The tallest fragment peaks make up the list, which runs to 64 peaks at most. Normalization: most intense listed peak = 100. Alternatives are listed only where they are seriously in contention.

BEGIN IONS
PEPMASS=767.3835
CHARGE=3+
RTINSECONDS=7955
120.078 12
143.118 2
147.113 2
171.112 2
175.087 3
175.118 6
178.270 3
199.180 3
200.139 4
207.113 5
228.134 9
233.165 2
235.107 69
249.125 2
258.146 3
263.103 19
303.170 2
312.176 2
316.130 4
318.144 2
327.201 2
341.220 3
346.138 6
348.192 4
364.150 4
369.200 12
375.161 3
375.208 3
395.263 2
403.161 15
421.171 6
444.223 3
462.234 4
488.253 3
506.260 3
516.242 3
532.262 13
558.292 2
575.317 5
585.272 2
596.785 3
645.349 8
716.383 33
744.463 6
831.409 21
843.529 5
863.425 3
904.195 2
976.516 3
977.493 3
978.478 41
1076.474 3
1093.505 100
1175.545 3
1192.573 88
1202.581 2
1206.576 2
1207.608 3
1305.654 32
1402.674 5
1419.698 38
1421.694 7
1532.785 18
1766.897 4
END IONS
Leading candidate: DFTGISFLNLVDFDALYGHR
Reliability: 0.99
Runners-up: -
Modifications: none | Molecular formula: C107H154N26O31 | Calculated monoisotopic mass: 2299.1273 Da | Precursor error: +0.6 ppm | Bond coverage: 17 of 19 | Order not fixed by the main ion series: D1-F2, S6-F7
Assignments: 143.118 (int GI-CO), 171.112 (int GI), 175.118 (y1), 200.139 (int LN-CO), 228.134 (int LN), 235.107 (a2), 249.125 (int FT), 258.146 (int GIS), 263.103 (b2), 312.176 (y2), 327.201 (int NLV), 341.220 (int LNL), 346.138 (b3-H2O), 348.192 (int ISF), 364.150 (b3), 369.200 (y3), 403.161 (b4-H2O), 421.171 (b4), 462.234 (int SFLN), 516.242 (b5-H2O), 532.262 (y4), 596.785 (y10²⁺), 645.349 (y5), 716.383 (y6), 831.409 (y7), 863.425 (b8-H2O), 978.478 (y8), 1076.474 (y9-NH3), 1093.505 (y9), 1175.545 (y10-NH3), 1192.573 (y10), 1305.654 (y11), 1402.674 (y12-NH3), 1419.698 (y12), 1532.785 (y13), 1766.897 (y15)

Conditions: The sample analysed here came from Staphylococcus aureus. The proteins were cleaved with trypsin. Spectra were acquired on Orbitrap Fusion Lumos.